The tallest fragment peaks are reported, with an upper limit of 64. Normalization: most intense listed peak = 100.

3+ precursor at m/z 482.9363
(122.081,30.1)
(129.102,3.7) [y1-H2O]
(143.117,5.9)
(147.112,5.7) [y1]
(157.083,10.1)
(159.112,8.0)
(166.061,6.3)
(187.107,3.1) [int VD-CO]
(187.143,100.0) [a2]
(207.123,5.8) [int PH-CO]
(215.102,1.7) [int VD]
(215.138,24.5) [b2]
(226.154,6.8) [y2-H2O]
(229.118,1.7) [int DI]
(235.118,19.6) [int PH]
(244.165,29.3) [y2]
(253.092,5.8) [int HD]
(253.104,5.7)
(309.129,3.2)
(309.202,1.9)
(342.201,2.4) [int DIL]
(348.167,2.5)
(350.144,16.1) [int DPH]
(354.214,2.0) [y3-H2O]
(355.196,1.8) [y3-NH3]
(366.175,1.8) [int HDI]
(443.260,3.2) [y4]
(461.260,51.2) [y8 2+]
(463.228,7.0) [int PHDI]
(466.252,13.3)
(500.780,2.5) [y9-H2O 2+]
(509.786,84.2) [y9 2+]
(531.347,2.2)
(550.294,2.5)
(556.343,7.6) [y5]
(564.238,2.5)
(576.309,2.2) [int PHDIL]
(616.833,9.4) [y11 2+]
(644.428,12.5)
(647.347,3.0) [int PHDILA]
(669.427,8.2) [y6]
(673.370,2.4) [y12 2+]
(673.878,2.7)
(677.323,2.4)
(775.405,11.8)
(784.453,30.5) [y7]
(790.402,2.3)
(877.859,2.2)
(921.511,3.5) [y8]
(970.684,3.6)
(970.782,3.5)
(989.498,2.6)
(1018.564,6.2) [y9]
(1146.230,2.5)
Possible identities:
1. TLVDPHDILAQPK (0.99)
Calculated monoisotopic mass: 1445.7878 Da | Intensity explained: 76% | Backbone bonds with an ion: 10 of 12 | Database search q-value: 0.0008 | Protein: Tetratricopeptide repeat-containing protein (SS50377_14054, V6LZ03) | Protein positions: 67-79 | Measured neutral mass: 1445.787 Da

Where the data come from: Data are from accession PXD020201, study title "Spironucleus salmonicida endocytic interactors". organism=Spironucleus salmonicida. Native anti-HA co-immunoprecipitation from wild-type and HA-CHC transgenic S. salmonicida trophozoites without cross-linking; SDS-PAGE, Instant blue staining, in-gel trypsin digestion; label-free LC-MS/MS on Orbitrap Fusion Lumos; Scaffold spectral-count filtering. Recorded for this sample: extract: native anti-HA co-immunoprecipitation eluate. Cleavage enzyme: trypsin. Recorded on Orbitrap Fusion Lumos.